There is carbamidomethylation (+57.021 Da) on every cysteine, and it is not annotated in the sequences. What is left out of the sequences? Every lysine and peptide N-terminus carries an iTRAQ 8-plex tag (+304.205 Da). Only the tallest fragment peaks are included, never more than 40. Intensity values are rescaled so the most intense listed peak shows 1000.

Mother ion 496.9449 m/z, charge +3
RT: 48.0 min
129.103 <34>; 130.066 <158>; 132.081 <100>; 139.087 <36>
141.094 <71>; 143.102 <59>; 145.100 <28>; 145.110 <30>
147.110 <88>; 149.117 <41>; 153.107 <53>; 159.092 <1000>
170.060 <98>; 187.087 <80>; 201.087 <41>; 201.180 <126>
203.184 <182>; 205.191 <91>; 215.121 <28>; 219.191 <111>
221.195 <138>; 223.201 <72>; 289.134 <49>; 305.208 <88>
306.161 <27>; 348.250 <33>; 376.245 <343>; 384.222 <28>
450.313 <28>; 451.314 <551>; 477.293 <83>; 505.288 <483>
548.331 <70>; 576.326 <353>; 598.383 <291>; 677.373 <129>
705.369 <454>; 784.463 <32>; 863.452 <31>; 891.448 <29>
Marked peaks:
451.314 → y1
598.383 → y2
784.463 → y3
376.245 → b1
505.288 → b2
576.326 → b3
705.369 → b4
891.448 → b5
384.222 → y3-NH3^2
348.250 → a1
477.293 → a2
548.331 → a3
677.373 → a4
863.452 → a5
201.087 → internal EA
159.092 → Imm-W
Sequences that fit:
1) AEAEWFK [99%]
Modified residues: only the fixed ones
Elemental formula: C56[13C]14H105N15[15N]2O18
Calculated mass: 1487.8234 Da
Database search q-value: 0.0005
Stretches of unproven order: none

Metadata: The sample was prepared from Sus scrofa domesticus. Sample conditions: run type: fraction series; strain: Duroc x Landrace x Large White crossbred; material: longissimus dorsi skeletal muscle; multiplexed diets: control (1.31% lysine), lysine deficiency (0.83% lysine), lysine rescue, pooled reference; fraction: 10. The peptides come from proteins digested with trypsin. The instrument was Orbitrap Fusion, and the fragmentation method was HCD.